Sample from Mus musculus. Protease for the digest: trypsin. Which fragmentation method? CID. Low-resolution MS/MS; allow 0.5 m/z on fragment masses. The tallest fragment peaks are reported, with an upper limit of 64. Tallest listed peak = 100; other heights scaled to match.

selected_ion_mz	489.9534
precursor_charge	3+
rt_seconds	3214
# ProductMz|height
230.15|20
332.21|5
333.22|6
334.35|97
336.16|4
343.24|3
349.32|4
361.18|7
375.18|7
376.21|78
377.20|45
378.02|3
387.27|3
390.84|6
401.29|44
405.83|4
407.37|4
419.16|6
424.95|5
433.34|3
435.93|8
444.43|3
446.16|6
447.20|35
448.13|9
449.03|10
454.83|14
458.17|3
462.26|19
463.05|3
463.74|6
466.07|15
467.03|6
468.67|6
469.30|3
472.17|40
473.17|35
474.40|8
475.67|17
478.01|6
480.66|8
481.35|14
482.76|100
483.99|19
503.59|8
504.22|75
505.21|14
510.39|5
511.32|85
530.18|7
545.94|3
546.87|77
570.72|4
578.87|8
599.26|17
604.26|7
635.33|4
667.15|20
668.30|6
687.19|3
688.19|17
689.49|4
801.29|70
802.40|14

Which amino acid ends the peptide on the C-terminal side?
It is lysine (K).

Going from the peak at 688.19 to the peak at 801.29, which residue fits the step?
With a residue mass of 113.08, leucine or isoleucine (L/I) matches the gap of 113.10.

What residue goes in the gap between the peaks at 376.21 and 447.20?
The residue matching the gap of 70.99 is alanine (A), residue mass 71.04.

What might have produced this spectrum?
- (tmt)-DTELIYGAK(tmt) (confidence 99%)

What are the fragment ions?
y1+ = 376.21; y2+ = 447.20; y3+ = 504.22; y4+ = 667.15; y4++ = 334.35; b2+ = 446.16; b4+ = 688.19; b5+ = 801.29; b5++ = 401.29; b6++ = 482.76; b7++ = 511.32; b8++ = 546.87; y2+ M+1 = 448.13; y3+ M+1 = 505.21; y4+ M+1 = 668.30; b5+ M+1 = 802.40

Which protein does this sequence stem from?
Nitric oxide synthase 1 (Nos1, Q9Z0J4), residues 398 to 406 (not unique: other genes encoding it, 1).

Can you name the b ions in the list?
b2, b4, b5, b6, b7 and b8.

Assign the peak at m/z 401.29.
At m/z 401.29: b5++, corresponding to the first 5 residues (DTELI), charge 2+.